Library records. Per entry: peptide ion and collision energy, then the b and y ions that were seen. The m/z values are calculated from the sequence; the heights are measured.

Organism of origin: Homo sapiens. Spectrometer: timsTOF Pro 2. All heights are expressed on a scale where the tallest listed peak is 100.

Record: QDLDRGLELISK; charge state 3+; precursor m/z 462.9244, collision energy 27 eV
347.229 25 y3
458.285 100 y8^2+
460.313 49 y4
515.798 61 y9^2+
572.340 54 y10^2+
589.356 22 y5
620.830 37 b11^2+
629.854 59 y11^2+
927.453 35 b8
1040.537 36 b9

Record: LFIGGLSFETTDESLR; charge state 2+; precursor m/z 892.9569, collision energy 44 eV
261.160 66 b2
374.244 52 b3
375.235 41 y3
431.265 49 b4
488.287 79 b5
504.278 46 y4
601.371 50 b6
619.305 74 y5
688.403 90 b7
720.352 100 y6
821.400 71 y7
835.471 52 b8
950.443 75 y8
964.514 23 b9
1065.562 50 b10
1097.511 73 y9
1184.543 95 y10
1297.627 42 y11
1354.649 55 y12
1410.679 70 b13
1411.670 67 y13
1524.754 45 y14
1610.795 32 b15

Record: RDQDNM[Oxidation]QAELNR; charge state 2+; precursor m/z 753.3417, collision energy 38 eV
272.135 100 b2
402.246 86 y3
515.221 67 b4
629.264 68 b5
975.395 77 b8
991.463 73 y8

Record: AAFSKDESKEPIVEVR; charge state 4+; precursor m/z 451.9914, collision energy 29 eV
274.187 90 y2
403.230 80 y3
502.298 100 y4
505.277 51 b5
528.806 83 y9^2+
593.327 90 y10^2+
615.382 66 y5
620.304 74 b6
650.841 76 y11^2+
712.435 31 y6
749.346 28 b7
758.404 46 y13^2+
841.478 52 y7
969.573 19 y8
1093.516 71 b10
1185.647 50 y10
1300.674 77 y11